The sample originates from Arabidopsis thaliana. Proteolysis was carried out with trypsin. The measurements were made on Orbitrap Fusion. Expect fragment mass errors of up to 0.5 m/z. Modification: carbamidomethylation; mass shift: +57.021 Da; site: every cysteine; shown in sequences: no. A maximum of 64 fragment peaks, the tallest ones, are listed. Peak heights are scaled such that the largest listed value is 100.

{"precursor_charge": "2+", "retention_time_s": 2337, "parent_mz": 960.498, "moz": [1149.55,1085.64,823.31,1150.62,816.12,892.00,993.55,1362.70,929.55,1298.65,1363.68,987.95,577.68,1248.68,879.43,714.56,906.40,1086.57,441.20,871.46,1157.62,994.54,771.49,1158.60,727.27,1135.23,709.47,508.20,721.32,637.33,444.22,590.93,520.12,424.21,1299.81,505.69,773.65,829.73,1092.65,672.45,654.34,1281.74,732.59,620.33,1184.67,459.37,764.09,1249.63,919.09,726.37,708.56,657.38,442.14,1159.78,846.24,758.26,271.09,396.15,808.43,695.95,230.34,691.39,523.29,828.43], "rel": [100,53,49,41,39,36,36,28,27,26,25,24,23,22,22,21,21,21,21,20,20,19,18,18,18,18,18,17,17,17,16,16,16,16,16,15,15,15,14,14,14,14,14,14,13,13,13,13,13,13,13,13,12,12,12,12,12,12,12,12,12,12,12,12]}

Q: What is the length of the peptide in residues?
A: Peptide length = 19 residues.

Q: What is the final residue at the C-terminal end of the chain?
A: K, lysine.

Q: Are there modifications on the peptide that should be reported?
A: Affirmative: oxidation on M16.

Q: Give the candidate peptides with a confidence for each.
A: VNGSTVNVGVNASNVM[+15.9949]ITK
Conf.: almost certain, 99%

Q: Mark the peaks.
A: b3+ = 271.09; b5-H2O+ = 441.20; b5+ = 459.37; y4+ = 508.20; b7-H2O+ = 654.34; b7+ = 672.45; y6+ = 721.32; b8+ = 771.49; y7+ = 808.43; b9+ = 828.43; y8+ = 879.43; y9+ = 993.55; y9+ M+1 = 994.54; y10+ = 1092.65; y11+ = 1149.55; y11+ M+1 = 1150.62; y12+ = 1248.68; y12+ M+1 = 1249.63; y13+ = 1362.70; y13+ M+1 = 1363.68

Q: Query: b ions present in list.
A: b3, b5, b7, b8 and b9.

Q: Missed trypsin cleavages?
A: No missed sites.